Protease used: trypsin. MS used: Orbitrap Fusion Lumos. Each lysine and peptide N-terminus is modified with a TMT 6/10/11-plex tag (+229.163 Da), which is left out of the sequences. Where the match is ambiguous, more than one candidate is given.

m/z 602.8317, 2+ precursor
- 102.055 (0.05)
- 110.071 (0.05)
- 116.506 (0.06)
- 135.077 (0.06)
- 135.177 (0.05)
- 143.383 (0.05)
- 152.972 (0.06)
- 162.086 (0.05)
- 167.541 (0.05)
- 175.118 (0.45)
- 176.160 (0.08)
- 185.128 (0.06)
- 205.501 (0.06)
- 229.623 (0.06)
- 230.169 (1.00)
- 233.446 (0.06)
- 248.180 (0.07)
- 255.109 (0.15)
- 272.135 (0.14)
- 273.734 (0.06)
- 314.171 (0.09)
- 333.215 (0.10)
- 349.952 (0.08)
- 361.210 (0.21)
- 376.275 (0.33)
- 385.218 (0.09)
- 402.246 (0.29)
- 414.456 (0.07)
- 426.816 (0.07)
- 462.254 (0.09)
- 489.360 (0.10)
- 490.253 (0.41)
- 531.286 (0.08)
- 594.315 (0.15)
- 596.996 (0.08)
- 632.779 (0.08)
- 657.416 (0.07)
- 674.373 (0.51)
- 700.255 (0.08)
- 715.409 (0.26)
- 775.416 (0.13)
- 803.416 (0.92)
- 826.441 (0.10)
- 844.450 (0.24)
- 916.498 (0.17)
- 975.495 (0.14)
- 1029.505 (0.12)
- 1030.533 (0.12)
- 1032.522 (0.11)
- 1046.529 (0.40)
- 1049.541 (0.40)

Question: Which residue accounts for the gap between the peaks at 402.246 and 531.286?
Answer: For a gap of 129.040, the match is glutamate (E), with residue mass 129.043.

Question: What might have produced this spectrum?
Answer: MEIAELNR
Reliability: 0.99
Alternatives: nothing close

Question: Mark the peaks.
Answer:
102.055	Imm-E
175.118	y1
185.128	int. IA
230.169	whole tag
272.135	y2-NH3
314.171	int. EIA
333.215	a1
361.210	b1
385.218	y3-NH3
402.246	y3
462.254	a2
490.253	b2
531.286	y4
594.315	prec-NH3^2
674.373	b4
715.409	y6
775.416	a5
803.416	b5
826.441	y7-H2O
844.450	y7
916.498	b6
1030.533	b7